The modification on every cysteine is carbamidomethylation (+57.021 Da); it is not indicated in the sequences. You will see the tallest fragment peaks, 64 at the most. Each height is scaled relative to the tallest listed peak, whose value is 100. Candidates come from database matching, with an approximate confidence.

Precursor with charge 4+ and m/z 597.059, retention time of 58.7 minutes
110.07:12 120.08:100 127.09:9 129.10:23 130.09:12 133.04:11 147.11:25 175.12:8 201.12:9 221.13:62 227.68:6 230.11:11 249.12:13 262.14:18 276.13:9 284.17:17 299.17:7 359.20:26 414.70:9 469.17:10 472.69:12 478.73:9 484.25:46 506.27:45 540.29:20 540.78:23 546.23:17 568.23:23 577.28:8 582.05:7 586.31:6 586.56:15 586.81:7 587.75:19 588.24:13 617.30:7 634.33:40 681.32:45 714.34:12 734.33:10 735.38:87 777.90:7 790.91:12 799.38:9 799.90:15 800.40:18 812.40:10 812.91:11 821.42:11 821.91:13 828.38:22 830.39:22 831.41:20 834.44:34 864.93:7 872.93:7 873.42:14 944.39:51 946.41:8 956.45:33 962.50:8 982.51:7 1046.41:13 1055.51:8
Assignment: K(carb)DIIKFLQEHGSDSFLAEHK
How sure: outside chance
Matched peaks: imm(F) = 120.08, y4 = 484.25, y1 = 147.11, y1-H2O = 129.10, y2 = 284.17, y15^2 iso1 = 873.42, b14^2 iso1 = 821.91, imm(H) = 110.07, y1-NH3 = 130.09, b14-NH3^2 = 812.91, b14^2 = 821.42, b14-H2O^2 = 812.40, y13-NH3^2 = 734.33, y14^2 = 799.38, b13^2 = 777.90, y15^2 = 872.93, y5^2 = 299.17

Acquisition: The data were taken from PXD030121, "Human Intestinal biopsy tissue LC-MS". Sampled organism(s): Homo sapiens. Conditions of this sample: material: colon biopsy tissue; clinical group: severe ulcerative colitis; treatment: none (no infliximab history). The proteins had been digested by trypsin. Run on Orbitrap Exploris 480, fragmented with HCD.